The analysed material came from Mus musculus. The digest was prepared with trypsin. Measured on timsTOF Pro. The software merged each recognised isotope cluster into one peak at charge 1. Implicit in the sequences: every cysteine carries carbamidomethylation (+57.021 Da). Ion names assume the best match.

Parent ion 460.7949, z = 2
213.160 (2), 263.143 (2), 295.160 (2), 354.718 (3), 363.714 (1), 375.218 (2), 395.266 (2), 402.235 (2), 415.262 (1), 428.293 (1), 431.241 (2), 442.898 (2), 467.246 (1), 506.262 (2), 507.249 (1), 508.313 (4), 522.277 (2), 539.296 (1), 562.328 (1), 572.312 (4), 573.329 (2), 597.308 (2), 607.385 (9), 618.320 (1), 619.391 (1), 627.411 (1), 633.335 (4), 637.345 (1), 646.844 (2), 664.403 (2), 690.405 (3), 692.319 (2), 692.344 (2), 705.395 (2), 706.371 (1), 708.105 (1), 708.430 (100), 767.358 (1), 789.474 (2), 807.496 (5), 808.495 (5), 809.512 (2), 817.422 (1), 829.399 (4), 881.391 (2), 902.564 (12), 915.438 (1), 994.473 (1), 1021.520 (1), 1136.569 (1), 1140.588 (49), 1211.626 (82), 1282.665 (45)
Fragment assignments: 508.313 y3 +K(+86.04)FK, 607.385 y4 +V, 708.430 y5 +T, 354.718 y5(2+), 807.496 y6 +V, 213.160 b2 +LV, 627.411 b5 +TVK(+86.04), 395.266 b4-18, 562.328 int(TVK(+86.04)F)
Rank 1: LVTVK(+86.04)FK (0.75); or LVTVKFK(+86.04) (0.15)
Protein: Phosphatidylinositol transfer protein alpha isoform (Pitpna, P53810)
Organism: Mus musculus